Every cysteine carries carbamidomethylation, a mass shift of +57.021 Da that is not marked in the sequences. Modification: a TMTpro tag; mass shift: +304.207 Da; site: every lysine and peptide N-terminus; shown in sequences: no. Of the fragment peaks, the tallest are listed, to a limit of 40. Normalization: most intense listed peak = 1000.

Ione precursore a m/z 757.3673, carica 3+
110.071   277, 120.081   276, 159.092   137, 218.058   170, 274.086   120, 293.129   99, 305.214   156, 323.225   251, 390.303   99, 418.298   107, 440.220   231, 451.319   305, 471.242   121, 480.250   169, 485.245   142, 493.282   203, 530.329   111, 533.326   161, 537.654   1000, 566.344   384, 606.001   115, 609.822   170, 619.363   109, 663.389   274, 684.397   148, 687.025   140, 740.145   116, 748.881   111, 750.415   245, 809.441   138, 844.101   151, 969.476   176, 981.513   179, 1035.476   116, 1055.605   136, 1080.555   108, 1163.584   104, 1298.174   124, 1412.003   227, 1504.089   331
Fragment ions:
- y(2), 566.344
- y(1), 451.319
- b(4), 663.389
- b(5), 750.415
- b(2), 493.282
- y(5), 969.476
- intact tag, 305.214
- y(5) 2+, 485.245
- y(4), 809.441
- immonium W, 159.092
Rank 1: GMGLSM(+15.99)GSM(+15.99)ICGWDK (confidence 99%)
Mods: oxidation on M6 and oxidation on M9
Elemental formula: C83[13C]14H158N20[15N]4O29S4
Mass error: -2.6 ppm
Share of listed intensity explained: 28%
Bond coverage: 7 of 14
Organism: Homo sapiens

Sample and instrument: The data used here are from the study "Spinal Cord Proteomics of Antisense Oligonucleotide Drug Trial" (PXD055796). In terms of species, the sample is from Homo sapiens. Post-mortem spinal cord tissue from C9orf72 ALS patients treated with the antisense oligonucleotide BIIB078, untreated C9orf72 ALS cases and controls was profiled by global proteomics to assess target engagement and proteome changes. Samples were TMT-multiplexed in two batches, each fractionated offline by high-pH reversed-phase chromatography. Sample details: run type: fraction series; material: spinal cord tissue; extract: high-pH reversed-phase peptide fraction; fraction: 24. enzyme=trypsin. MS/MS on Orbitrap Astral, fragmentation by HCD.